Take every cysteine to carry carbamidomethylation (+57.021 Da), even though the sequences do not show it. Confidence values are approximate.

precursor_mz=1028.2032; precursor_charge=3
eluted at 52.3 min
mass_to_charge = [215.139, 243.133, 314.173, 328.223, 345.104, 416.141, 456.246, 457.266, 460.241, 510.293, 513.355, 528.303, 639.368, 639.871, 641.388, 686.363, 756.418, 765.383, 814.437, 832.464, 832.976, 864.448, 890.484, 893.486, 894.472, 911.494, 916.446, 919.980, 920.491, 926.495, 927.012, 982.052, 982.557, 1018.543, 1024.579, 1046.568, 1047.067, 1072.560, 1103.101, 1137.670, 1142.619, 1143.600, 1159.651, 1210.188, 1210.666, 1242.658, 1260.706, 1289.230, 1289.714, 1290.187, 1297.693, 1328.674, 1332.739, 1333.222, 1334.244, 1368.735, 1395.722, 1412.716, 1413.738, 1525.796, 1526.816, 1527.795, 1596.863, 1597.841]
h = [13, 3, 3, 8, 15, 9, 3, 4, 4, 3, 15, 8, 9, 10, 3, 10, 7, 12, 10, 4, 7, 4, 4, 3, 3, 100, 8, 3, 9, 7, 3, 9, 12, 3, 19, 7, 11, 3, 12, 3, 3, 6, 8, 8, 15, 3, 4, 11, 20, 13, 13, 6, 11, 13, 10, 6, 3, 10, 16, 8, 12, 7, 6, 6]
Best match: [Acetyl]-TRKDGNASGTTLLEALDCILPPTRPTDK
Confidence in the match: 0.90
Mods: acetylation on the N-terminus | Formula: C130H220N38O46S | Calculated monoisotopic mass: 3081.5765 Da | Error: +3.7 ppm | Intensity explained: 34%
Ion assignments:
* 460.241 = y(4)
* 814.437 = y(7)
* 911.494 = y(8)
* 456.246 = y(8) 2+
* 1024.579 = y(9)
* 1137.670 = y(10)
* 1297.693 = y(11)
* 1412.716 = y(12)
* 1525.796 = y(13)
* 1596.863 = y(14)
* 919.980 = y(16) 2+
* 893.486 = y(8)-H2O
* 894.472 = y(8)-NH3
* 1018.543 = y(18)-NH3 2+
* 314.173 = int(LEA)
* 328.223 = int(TLL)
* 457.266 = int(TLLE)

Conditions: The sample analysed here came from Homo sapiens. How were the ions fragmented? By HCD.